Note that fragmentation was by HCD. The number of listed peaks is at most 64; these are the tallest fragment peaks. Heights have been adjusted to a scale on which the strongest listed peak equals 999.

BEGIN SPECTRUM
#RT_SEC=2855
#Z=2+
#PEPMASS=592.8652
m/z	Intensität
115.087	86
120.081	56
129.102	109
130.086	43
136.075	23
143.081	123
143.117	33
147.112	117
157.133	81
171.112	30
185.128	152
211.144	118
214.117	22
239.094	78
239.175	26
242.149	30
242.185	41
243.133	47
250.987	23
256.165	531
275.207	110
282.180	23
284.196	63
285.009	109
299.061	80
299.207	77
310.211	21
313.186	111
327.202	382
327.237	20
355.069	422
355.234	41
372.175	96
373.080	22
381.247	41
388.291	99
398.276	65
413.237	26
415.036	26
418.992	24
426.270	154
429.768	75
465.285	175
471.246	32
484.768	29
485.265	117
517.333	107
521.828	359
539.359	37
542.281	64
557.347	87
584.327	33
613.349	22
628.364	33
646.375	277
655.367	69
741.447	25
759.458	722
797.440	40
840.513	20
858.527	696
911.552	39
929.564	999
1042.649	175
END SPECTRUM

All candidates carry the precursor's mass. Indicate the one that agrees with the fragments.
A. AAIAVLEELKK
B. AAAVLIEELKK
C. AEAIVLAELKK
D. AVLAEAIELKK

Best fit: A
b and y ion matches: 19 for A, 15 for B, 6 for C and 9 for D.

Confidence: 99%
Ion assignments: y8 929.564 | y6 759.458 | y7 858.527 | b3 256.165 | b4 327.202 | y9++ 521.828 | y5 646.375 | y8++ 465.285 | y9 1042.649 | b5 426.270 | int. AI 185.128 | b2 143.081 | y1 147.112 | y2 275.207 | y1-H2O 129.102 | y4 517.333 | y3 388.291 | int. LEE 372.175 | y10++ 557.347 | a2 115.087 | int. AI-CO 157.133 | a4 299.207 | y7++ 429.768 | a5 398.276 | int. IAV 284.196 | int. LE 243.133 | y1-NH3 130.086 | int. LK 242.185 | int. AIAV 355.234 | b8 797.440 | y8-H2O 911.552 | b6 539.359 | int. AV-CO 143.117 | y5-H2O 628.364 | int. VLEE 471.246 | int. AV 171.112 | int. AVLE 413.237 | y6-H2O 741.447 | y7-H2O 840.513